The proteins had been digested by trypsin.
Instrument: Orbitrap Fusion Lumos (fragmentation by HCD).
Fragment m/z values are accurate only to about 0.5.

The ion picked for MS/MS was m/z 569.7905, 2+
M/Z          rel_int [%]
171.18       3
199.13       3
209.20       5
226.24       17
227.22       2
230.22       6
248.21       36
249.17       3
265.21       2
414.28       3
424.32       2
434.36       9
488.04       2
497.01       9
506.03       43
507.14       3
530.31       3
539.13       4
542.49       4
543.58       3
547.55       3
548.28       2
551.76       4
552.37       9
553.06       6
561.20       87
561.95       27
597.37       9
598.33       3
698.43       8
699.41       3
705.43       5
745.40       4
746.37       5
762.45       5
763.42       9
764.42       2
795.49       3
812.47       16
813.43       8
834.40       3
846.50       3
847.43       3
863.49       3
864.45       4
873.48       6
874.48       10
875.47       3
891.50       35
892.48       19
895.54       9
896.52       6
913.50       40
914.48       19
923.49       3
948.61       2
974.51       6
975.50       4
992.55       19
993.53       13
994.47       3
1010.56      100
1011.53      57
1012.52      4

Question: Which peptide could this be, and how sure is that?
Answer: KPTNTYGETK 0.99

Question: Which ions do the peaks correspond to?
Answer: [(209.20, "b2-NH3+"), (226.24, "b2+"), (230.22, "y2-H2O+"), (248.21, "y2+"), (424.32, "b4-NH3+"), (434.36, "y4+"), (497.01, "b9++ or y9-H2O++"), (506.03, "y9++"), (542.49, "b5+"), (561.20, "parent-H2O++"), (597.37, "y5+"), (598.33, "y5+ iso1"), (698.43, "y6+"), (699.41, "y6+ iso1"), (705.43, "b6+"), (745.40, "b7-NH3+"), (762.45, "b7+"), (795.49, "y7-NH3+"), (812.47, "y7+"), (813.43, "y7+ iso1"), (863.49, "a8+"), (873.48, "b8-H2O+"), (874.48, "b8-NH3+"), (875.47, "b8-NH3+ iso1"), (891.50, "b8+"), (892.48, "b8+ iso1"), (895.54, "y8-H2O+"), (913.50, "y8+"), (914.48, "y8+ iso1"), (974.51, "b9-H2O+"), (992.55, "b9+"), (1010.56, "y9+"), (1011.53, "y9+ iso1")]

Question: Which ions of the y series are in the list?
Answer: y2, y4, y5, y6, y7, y8 and y9.